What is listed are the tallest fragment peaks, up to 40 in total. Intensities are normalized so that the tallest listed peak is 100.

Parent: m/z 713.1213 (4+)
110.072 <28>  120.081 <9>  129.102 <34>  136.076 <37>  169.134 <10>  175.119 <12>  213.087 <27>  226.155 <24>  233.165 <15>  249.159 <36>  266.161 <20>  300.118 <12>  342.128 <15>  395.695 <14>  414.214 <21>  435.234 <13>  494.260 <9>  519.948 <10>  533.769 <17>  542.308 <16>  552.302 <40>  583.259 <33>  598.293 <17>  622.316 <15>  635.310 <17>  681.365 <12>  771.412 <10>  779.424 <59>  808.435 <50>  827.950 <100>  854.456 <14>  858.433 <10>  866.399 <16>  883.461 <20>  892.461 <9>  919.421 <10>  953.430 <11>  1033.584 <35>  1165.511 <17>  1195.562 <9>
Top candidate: YIHKPTNPDEPPVAEQPKPLYPYR, probability 99%
PTMs: none
Molecular formula: C133H197N33O37
Calculated mass: 2848.4548 Da
Error: +0.4 ppm
Matched intensity: 76%
From protein: Centrosomal protein of 76 kDa (CEP76, Q8TAP6)
Species: Homo sapiens
Fragment assignments: {"110.072": "immonium H", "136.076": "immonium Y", "175.119": "y1", "213.087": "internal PD", "226.155": "internal KP", "249.159": "a2", "266.161": "internal HK", "342.128": "internal PDE", "414.214": "b3", "435.234": "y3", "494.260": "internal PPVAE", "519.948": "y13^3", "533.769": "b9^2", "542.308": "b4", "552.302": "y14^3", "598.293": "y4", "622.316": "internal PPVAEQ", "681.365": "y11^2", "779.424": "y13^2", "808.435": "y6", "827.950": "y14^2", "854.456": "b7", "858.433": "y22^3", "883.461": "y15-H2O^2", "892.461": "y15^2", "1033.584": "y8", "1195.562": "b10"}

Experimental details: Sample origin: Homo sapiens. Sample conditions: material: ejaculated spermatozoa. Digestion protease: trypsin. Dissociation method: HCD.